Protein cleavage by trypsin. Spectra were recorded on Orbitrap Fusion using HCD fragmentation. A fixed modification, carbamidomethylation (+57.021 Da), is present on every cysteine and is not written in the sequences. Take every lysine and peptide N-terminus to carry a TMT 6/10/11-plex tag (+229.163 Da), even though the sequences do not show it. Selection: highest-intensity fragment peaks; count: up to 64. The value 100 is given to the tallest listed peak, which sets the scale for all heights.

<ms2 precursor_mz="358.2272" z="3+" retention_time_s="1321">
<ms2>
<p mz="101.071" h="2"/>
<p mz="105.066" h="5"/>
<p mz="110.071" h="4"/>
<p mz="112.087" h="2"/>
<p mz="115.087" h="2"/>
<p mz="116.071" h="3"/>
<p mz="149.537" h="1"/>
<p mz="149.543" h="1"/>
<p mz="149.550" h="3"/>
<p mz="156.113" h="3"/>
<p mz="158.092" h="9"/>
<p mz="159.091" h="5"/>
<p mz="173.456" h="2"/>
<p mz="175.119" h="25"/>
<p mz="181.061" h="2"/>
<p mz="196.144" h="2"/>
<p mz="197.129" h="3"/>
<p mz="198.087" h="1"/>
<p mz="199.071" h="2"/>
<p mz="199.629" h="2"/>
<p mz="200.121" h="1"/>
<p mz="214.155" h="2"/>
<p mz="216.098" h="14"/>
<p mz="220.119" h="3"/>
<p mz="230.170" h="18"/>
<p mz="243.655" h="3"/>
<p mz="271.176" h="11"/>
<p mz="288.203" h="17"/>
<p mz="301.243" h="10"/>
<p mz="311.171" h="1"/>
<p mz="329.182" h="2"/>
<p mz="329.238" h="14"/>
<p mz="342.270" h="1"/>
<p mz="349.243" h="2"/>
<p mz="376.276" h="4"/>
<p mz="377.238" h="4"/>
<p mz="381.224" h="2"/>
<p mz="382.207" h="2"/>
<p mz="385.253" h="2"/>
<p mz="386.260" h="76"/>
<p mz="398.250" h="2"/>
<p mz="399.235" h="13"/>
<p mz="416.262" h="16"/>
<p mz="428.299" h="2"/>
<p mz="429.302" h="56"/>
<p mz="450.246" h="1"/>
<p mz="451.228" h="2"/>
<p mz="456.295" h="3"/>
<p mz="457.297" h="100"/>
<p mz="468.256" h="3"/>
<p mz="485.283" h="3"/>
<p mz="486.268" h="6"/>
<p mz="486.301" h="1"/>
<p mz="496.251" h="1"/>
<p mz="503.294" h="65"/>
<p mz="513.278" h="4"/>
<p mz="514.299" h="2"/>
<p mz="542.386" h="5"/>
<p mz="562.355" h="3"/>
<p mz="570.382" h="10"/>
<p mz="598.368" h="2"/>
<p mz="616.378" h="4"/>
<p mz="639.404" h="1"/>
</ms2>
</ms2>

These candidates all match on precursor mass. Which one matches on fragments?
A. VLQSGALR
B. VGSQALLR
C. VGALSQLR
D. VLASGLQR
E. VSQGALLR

C, peptide VGALSQLR.

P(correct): 99%
Labelled peaks: 101.071 = imm. Q, 112.087 = imm. R-NH3, 158.092 = y1-NH3, 175.119 = y1, 198.087 = internal SQ-H2O, 200.121 = y3-NH3++, 216.098 = internal SQ, 230.170 = whole tag, 271.176 = y2-NH3, 288.203 = y2, 301.243 = a1, 311.171 = internal LSQ-H2O, 329.182 = internal LSQ, 329.238 = b1, 386.260 = b2, 398.250 = y3-H2O, 399.235 = y3-NH3, 416.262 = y3, 429.302 = a3, 457.297 = b3, 485.283 = y4-H2O, 486.268 = y4-NH3, 503.294 = y4, 542.386 = a4, 570.382 = b4, 598.368 = y5-H2O, 616.378 = y5, 639.404 = b5-H2O